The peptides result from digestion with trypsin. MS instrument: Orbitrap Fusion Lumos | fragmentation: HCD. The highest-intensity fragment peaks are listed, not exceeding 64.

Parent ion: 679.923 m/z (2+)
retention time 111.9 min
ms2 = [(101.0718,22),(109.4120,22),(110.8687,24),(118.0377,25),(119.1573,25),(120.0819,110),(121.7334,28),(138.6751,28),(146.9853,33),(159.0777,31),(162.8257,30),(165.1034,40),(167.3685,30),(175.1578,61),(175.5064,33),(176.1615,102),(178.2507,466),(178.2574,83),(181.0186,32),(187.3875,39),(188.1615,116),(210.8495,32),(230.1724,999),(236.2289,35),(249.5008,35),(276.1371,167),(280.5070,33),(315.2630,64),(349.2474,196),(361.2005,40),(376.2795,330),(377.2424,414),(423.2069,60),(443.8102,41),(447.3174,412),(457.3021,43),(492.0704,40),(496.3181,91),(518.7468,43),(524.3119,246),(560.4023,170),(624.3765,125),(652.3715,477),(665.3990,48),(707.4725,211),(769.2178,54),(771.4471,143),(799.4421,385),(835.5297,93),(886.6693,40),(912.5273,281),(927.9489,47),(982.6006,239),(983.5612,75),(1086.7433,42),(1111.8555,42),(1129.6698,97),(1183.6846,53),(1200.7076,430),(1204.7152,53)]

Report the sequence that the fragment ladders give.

From precursor m/z 679.923 and charge 2+, the neutral mass comes to 1357.831 Da.

Starting from water plus a proton (19.018), the y series reads from the C-terminus:
y1 376.2795: +357.2617 = K(+229.16)
y2 447.3174: +71.0379 = A
y3 560.4023: +113.0849 = L/I
y4 707.4725: +147.0702 = F
y5 835.5297: +128.0572 = Q
y6 982.6006: +147.0709 = F
Delta mass, final y ion to intact peptide (MH+): 376.24 = F with the terminal +229.16

From the N-terminus, the b series, with one proton (1.007) as its origin:
b1 377.2424: +376.2351 = F with the terminal +229.16
b2 524.3119: +147.0695 = F
b3 652.3715: +128.0596 = Q
b4 799.4421: +147.0706 = F
b5 912.5273: +113.0852 = L/I
b6 983.5612: +71.0339 = A
From the final b ion to the whole peptide (MH+ minus water): 357.27 = K(+229.16)

Result: [+229.1629]-FFQFIAK[+229.1629], 1357.816 Da (calculated). These steps cannot tell L from I.

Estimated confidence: 99%
Fragment matches:
immonium Q	101.0718
immonium F	120.0819
tag ion	230.1724
internal FQ	276.1371
a(1)	349.2474
y(1)	376.2795
b(1)	377.2424
internal FQF	423.2069
y(2)	447.3174
a(2)	496.3181
b(2)	524.3119
y(3)	560.4023
a(3)	624.3765
b(3)	652.3715
y(4)	707.4725
a(4)	771.4471
b(4)	799.4421
y(5)	835.5297
b(5)	912.5273
y(6)	982.6006
b(6)	983.5612